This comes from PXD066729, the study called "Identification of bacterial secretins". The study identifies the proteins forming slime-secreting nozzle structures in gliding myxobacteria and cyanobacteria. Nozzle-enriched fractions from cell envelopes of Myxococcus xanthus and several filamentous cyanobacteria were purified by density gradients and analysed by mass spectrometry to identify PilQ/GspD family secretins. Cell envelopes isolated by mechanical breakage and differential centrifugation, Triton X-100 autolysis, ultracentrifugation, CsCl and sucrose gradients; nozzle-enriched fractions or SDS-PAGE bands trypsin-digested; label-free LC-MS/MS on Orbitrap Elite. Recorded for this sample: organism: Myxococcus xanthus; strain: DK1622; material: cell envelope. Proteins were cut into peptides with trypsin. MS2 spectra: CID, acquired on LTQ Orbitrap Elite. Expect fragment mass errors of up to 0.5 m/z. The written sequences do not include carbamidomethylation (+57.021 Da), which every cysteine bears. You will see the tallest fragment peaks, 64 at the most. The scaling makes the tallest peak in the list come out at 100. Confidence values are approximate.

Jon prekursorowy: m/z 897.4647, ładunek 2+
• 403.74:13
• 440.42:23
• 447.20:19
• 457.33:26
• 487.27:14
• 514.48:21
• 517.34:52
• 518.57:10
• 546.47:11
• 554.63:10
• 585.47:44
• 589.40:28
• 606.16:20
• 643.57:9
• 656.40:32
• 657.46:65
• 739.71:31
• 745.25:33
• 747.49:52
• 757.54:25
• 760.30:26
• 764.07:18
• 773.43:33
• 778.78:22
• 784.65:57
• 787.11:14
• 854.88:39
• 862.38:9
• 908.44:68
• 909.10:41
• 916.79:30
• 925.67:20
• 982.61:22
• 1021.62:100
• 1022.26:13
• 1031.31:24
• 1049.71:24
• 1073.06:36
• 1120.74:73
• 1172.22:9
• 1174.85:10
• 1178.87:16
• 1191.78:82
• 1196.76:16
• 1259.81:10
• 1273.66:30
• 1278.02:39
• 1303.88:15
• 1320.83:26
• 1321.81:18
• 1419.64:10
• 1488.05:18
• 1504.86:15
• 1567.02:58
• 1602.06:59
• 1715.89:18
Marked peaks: {"517.34": "y4", "745.25": "y6 +EV", "908.44": "y7 +M[Dioxidation]", "1021.62": "y8 +I", "1120.74": "y9 +V", "1191.78": "y10 +A", "1320.83": "y11 +E", "1419.64": "y12 +V", "1567.02": "y13 +F", "773.43": "b7", "1049.71": "b9 +IM[Dioxidation]", "1178.87": "b10 +E", "1278.02": "b11 +V", "1504.86": "b13 +NL", "457.33": "b4-NH3", "585.47": "b5-H2O", "656.40": "b6-H2O", "657.46": "b6-NH3", "1259.81": "b11-H2O", "1321.81": "y11 isotope"}
Top hit: QVFVEAVIM[Dioxidation]EVNLDR
Conf.: probable
Modified residues: dioxidation on M9
Calculated monoisotopic mass: 1792.9029 Da
Precursor error: +6.6 ppm
Matched intensity: 50%
Backbone bonds with an ion: 11 of 14
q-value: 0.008
Protein: General secretion pathway protein D (gspD, Q1D9E0)
Residues: 433-447
Neutral mass: 1792.915 Da
Order not fixed by the main ion series: Q1-V2, N12-L13, D14-R15